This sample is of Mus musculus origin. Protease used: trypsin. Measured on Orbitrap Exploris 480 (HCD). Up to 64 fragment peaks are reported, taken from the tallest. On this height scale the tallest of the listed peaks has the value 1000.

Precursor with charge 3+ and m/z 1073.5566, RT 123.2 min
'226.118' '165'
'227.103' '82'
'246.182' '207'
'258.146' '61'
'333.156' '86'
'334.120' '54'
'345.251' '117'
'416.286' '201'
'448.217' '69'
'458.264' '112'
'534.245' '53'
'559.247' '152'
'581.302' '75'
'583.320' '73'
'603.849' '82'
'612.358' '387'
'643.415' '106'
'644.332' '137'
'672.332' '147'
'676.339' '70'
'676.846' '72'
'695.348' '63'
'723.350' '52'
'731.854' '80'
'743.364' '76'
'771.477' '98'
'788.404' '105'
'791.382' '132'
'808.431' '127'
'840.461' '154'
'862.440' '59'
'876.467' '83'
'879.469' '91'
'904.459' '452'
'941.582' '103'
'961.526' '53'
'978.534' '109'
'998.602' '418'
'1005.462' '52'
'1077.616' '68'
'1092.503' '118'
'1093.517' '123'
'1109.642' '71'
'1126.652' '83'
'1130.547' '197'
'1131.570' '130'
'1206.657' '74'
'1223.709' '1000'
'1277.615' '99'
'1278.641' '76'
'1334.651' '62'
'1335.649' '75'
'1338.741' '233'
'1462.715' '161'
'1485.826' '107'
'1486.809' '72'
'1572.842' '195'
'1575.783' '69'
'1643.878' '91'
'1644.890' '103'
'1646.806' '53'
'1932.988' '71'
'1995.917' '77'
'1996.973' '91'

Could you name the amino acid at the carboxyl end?
Lysine, K.

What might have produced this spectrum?
KETVWM(ox)LPEFGQLASFDPQGGLQNIAVVK
Posterior probability: 99%

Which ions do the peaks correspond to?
[(246.182, "y2"), (345.251, "y3"), (416.286, "y4"), (643.415, "y6"), (771.477, "y7"), (941.582, "y9"), (998.602, "y10"), (1126.652, "y11"), (1223.709, "y12"), (612.358, "y12++"), (1338.741, "y13"), (1485.826, "y14"), (1572.842, "y15"), (1643.878, "y16"), (258.146, "b2"), (458.264, "b4"), (644.332, "b5"), (791.382, "b6"), (904.459, "b7"), (1130.547, "b9"), (1277.615, "b10"), (1334.651, "b11"), (1462.715, "b12"), (731.854, "b12++"), (1575.783, "b13"), (788.404, "b13++"), (1646.806, "b14"), (1995.917, "b17"), (1109.642, "y11-NH3"), (603.849, "y12-NH3++"), (840.461, "b7-CH4SO"), (723.350, "b12-NH3++"), (876.467, "a7"), (226.118, "internal PQ"), (227.103, "internal PE"), (333.156, "internal FGQ"), (334.120, "internal WM(ox)"), (581.302, "internal PQGGLQ"), (672.332, "internal PEFGQL"), (1335.649, "b11 13C"), (1644.890, "y16 13C")]